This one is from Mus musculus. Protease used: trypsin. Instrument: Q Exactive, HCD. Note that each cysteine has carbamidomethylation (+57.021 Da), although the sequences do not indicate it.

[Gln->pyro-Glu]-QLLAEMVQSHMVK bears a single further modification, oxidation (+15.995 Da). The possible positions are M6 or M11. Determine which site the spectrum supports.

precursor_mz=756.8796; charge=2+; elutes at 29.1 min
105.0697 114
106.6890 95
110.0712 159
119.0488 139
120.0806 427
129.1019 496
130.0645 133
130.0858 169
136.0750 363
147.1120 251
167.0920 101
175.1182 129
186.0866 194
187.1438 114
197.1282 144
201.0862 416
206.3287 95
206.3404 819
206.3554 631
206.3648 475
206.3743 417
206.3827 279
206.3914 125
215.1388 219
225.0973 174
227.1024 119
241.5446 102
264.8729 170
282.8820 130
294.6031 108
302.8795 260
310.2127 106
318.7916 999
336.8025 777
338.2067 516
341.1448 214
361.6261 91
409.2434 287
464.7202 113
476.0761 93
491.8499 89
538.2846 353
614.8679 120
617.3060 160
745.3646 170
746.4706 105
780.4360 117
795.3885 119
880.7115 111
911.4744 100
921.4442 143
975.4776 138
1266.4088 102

The modification resides on M11; written in full, [Gln->pyro-Glu]-QLLAEMVQSHM[Oxidation]VK. A modification at M11 accounts for y5 at 617.3060 and y6 at 745.3646, whereas one at M6 does not.

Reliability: 0.99
Fragment ions:
| m/z | ion |
|---|---|
| 147.1120 | y1 |
| 617.3060 | y5 |
| 745.3646 | y6 |
| 975.4776 | y8 |
| 338.2067 | b3 |
| 409.2434 | b4 |
| 538.2846 | b5 |
| 129.1019 | y1-H2O |
| 130.0858 | y1-NH3 |
| 780.4360 | y7-CH4SO |
| 911.4744 | y8-CH4SO |
| 197.1282 | a2 |
| 310.2127 | a3 |
| 110.0712 | imm. H |